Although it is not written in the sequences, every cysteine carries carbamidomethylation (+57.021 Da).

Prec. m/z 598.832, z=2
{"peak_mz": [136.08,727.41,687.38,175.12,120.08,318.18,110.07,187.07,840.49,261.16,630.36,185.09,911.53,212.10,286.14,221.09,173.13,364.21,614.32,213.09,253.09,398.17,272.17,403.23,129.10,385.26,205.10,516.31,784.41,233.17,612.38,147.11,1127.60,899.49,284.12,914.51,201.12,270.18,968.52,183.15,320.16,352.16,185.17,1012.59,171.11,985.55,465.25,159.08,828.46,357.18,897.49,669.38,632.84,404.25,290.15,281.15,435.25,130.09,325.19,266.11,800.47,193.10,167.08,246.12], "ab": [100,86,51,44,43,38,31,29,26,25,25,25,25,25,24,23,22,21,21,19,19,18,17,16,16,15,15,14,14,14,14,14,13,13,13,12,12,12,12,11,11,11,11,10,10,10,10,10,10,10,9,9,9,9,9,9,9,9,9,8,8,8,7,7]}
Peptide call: GEVALLNDLPR
Confidence: very high, 99%
Lower-ranked matches: none
Modifications: none
Formula: C52H89N15O17
Share of listed intensity explained: 27%
Bond coverage: 8 of 10
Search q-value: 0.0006
Protein's organism: Saccharomyces cerevisiae
Neutral mass: 1195.649 Da
Termini: one end was not made by the enzyme
Residues whose order the peaks leave open: G1-E2, N7-D8
Peak identities: a2 (159.08); y1 (175.12); b2 (187.07); y2 (272.17); b3 (286.14); b4 (357.18); y6++ (364.21); y3 (385.26); y5 (614.32); y6 (727.41); y7 (840.49); y8 (911.53)

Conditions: The analysed material came from Saccharomyces cerevisiae. The sample: material: affinity-purified protein complexes from cell lysate; medium: YPD rich medium; time: grown to OD600 1.0; extract: anti-FLAG or IgG bead affinity purification, on-bead trypsin digest. Digestion: trypsin. Fragmentation by HCD; spectra measured on Q Exactive HF.